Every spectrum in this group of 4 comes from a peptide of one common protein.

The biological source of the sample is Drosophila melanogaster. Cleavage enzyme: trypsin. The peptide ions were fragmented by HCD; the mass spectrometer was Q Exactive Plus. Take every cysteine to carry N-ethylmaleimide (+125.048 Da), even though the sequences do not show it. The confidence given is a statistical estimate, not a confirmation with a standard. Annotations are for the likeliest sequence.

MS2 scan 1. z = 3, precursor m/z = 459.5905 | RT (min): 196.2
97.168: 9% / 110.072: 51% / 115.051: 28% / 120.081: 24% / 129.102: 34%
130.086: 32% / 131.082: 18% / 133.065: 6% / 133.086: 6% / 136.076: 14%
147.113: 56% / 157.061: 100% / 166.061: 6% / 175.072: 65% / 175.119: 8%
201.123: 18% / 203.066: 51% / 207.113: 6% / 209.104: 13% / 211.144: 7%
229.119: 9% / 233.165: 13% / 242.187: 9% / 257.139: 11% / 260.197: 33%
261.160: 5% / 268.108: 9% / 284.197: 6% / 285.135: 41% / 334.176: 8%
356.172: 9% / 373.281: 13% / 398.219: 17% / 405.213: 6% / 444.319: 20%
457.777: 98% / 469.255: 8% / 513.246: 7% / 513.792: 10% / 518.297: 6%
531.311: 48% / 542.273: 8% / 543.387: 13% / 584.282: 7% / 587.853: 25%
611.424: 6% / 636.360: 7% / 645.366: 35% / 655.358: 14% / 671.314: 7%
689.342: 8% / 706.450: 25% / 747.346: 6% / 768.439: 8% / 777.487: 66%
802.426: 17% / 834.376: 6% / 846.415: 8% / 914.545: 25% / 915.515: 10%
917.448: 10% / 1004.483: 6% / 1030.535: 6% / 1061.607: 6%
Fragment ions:
ion	m/z
y1 +K	147.11
y2 +L	260.20
y3 +L	373.28
y4 +A	444.32
y5 +V	543.39
y6 +Y	706.45
y7 +A	777.49
y8 +H	914.55
y8++	457.78
y9 +F	1061.61
y9++	531.31
y10++ +I	587.85
y11++ +D	645.37
b2 +SD	203.07
b6	671.31
b7 +Y	834.38
b9 +VA	1004.48
y1-H2O	129.10
y1-NH3	130.09
y2-H2O	242.19
y11-H2O++	636.36
a2	175.07
int. DI-CO	201.12
int. HA	209.10
int. DI	229.12
int. IF-CO	233.17
int. FH-CO	257.14
int. IF	261.16
int. VAL	284.20
int. FH	285.14
int. AYV	334.18
int. FHA	356.17
int. IFH	398.22
int. AYVA	405.21
int. IFHA	469.26
int. DIFH	513.25
immonium H	110.07
immonium F	120.08
immonium Y	136.08
Peptide call: SDIFHAYVALLK 99%

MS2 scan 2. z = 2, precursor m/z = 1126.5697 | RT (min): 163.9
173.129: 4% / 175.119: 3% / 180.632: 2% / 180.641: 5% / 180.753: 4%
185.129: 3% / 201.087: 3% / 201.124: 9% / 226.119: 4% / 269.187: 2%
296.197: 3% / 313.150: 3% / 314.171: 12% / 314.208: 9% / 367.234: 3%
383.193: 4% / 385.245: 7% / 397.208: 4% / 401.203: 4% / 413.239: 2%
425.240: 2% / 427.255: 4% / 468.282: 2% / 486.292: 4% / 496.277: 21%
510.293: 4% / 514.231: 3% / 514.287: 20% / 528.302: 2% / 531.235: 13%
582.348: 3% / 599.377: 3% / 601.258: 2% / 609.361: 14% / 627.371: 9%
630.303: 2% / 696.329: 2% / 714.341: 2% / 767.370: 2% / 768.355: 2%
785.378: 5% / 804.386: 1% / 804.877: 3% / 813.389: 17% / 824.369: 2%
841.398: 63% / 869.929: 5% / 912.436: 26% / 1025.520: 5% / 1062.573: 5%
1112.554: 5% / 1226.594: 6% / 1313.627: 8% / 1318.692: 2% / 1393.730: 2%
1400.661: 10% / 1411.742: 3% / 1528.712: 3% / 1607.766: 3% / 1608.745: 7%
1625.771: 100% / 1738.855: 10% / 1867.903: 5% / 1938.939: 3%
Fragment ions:
ion	m/z
y1 +R	175.12
y3 +CQ	531.24
y4 +V	630.30
y6 +PN	841.40
y7 +A	912.44
y8 +L	1025.52
y9 +S	1112.55
y10 +N	1226.59
y11 +S	1313.63
y12 +S	1400.66
y13 +Q	1528.71
y14 +P	1625.77
y14++	813.39
y15 +L	1738.86
y15++	869.93
y16 +E	1867.90
y17 +A	1938.94
b2 +TV	201.12
b3 +I	314.21
b4 +A	385.25
b5 +E	514.29
b6 +L	627.37
b14	1411.74
y6-NH3	824.37
y14-H2O	1607.77
y14-NH3	1608.75
y14-H2O++	804.39
y14-NH3++	804.88
b3-H2O	296.20
b4-H2O	367.23
b5-H2O	496.28
b6-H2O	609.36
b14-H2O	1393.73
a2	173.13
a5	486.29
a6	599.38
int. IA	185.13
int. AE	201.09
int. PQ	226.12
int. PQS	313.15
int. IAE	314.17
int. VIAE	413.24
int. IAEL	427.26
int. PQSSNS	601.26
Peptide call: TVIAELPQSSNSLAPNVCQR 99%

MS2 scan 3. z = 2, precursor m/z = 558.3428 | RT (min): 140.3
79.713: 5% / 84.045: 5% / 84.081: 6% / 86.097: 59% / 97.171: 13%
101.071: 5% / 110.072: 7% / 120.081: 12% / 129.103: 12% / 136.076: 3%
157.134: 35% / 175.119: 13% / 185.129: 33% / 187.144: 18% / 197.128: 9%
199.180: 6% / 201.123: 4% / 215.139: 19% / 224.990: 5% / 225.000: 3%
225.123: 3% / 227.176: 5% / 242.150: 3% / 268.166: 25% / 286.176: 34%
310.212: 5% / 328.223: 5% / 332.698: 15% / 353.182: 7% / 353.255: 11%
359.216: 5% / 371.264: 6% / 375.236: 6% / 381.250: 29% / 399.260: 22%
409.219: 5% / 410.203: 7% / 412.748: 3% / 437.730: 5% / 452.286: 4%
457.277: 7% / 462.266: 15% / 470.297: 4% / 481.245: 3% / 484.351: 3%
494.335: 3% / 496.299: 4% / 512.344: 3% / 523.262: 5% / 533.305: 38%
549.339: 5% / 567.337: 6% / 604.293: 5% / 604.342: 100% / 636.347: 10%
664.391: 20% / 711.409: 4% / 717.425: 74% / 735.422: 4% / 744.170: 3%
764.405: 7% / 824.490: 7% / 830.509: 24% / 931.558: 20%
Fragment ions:
ion	m/z
y1 +R	175.12
y3 +SL	375.24
y4 +S	462.27
y5 +A	533.31
y6 +A	604.34
y7 +I	717.43
y7++	359.22
y8 +L	830.51
y9 +T	931.56
b2 +AL	185.13
b3 +T	286.18
b4 +L	399.26
b5 +I	512.34
y9-H2O++	457.28
b3-H2O	268.17
b4-H2O	381.25
b5-H2O	494.34
a2	157.13
a4	371.26
a5	484.35
precursor-H2O++	549.34
int. LT-CO	187.14
int. LT-H2O	197.13
int. SL	201.12
int. LT	215.14
int. LTL-H2O	310.21
int. LTL	328.22
immonium L/I	86.10
Peptide call: ALTLIAASSLR 99%
Likely co-fragmented peptide: LIKPSIGDLAPALAHR/3 at m/z 558.00, with b2 227.18, y4 496.30, y5 567.34, y6 664.39, y7 735.42, b8 824.49

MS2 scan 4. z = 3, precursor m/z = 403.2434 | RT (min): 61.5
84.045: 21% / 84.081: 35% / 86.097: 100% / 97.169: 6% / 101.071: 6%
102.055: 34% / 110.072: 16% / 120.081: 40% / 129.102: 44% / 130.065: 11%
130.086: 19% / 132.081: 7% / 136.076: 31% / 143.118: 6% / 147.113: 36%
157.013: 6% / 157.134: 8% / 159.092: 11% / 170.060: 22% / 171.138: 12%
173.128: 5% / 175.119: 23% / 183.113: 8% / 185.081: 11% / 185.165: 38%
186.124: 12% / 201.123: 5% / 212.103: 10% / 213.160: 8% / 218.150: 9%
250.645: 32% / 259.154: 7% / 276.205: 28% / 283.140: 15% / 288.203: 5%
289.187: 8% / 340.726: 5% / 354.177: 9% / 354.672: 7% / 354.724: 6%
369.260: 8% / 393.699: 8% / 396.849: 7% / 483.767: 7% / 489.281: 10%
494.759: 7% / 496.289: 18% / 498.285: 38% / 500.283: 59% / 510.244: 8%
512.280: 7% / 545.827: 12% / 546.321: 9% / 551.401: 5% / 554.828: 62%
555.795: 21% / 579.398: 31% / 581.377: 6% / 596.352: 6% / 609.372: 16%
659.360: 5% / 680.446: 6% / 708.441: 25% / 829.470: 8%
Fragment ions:
ion	m/z
y1 +K	147.11
y2 +A	218.15
y3 +A	289.19
y5 +PN	500.28
y5++	250.65
y9++	498.29
y10++ +I	554.83
b2 +VI	213.16
b3 +R	369.26
b5 +PL	579.40
b6 +E	708.44
b6++	354.72
y1-H2O	129.10
y1-NH3	130.09
y2-NH3	201.12
y9-H2O++	489.28
y10-H2O++	545.83
a2	185.17
a5	551.40
a6	680.45
int. PN	212.10
int. PNA	283.14
int. PNAA	354.18
int. RPLE	496.29
immonium E-H2O	84.05
immonium K-NH3	84.08
immonium L/I	86.10
immonium E	102.06
Peptide call: VIRPLEPNAAK 99%

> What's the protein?
Cullin-associated NEDD8-dissociated protein 1 (Cand1, Q9VKY2).

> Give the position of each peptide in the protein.
TVIAELPQSSNSLAPNVCQR (113-132), SDIFHAYVALLK (388-399), VIRPLEPNAAK (545-555), ALTLIAASSLR (630-640).

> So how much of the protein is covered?
54 of 1248 amino acid residues (4%).